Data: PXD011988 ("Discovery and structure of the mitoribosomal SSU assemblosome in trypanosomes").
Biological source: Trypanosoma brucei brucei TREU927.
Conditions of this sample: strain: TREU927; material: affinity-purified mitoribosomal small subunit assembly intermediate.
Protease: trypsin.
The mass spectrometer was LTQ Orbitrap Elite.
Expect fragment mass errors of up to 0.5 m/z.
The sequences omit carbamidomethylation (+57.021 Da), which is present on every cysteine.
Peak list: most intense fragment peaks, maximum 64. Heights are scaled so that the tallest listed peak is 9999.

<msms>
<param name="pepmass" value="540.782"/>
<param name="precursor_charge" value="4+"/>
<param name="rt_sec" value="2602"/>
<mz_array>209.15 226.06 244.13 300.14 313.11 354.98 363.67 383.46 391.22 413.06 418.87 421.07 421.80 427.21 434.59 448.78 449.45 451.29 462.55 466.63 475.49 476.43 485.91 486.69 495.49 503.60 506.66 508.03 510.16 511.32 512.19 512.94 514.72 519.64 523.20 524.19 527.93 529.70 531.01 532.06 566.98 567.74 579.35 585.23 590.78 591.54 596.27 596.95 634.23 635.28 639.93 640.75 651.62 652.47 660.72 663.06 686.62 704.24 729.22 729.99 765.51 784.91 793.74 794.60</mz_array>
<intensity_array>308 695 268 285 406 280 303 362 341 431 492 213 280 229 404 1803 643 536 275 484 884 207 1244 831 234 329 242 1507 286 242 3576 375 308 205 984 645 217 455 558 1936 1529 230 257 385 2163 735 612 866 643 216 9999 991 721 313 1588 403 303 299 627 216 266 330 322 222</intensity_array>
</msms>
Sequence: DKFAIEHQLEIAGEKFER
Reliability: high
Competing matches: none
Modifications: none | Share of listed intensity explained: 37% | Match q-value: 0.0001 | Source protein: Uncharacterized protein (Tb06.4M18.770, Q584S1) | Position in protein: 243-260 | Observed mass: 2159.099 Da
Ion assignments: 244.13 -> b2, 391.22 -> b3, 451.29 -> y3, 475.49 -> y8(2+), 566.98 -> y14(3+), 579.35 -> y4, 590.78 -> y15(3+), 639.93 -> y16(3+), 660.72 -> y11(2+), 765.51 -> y6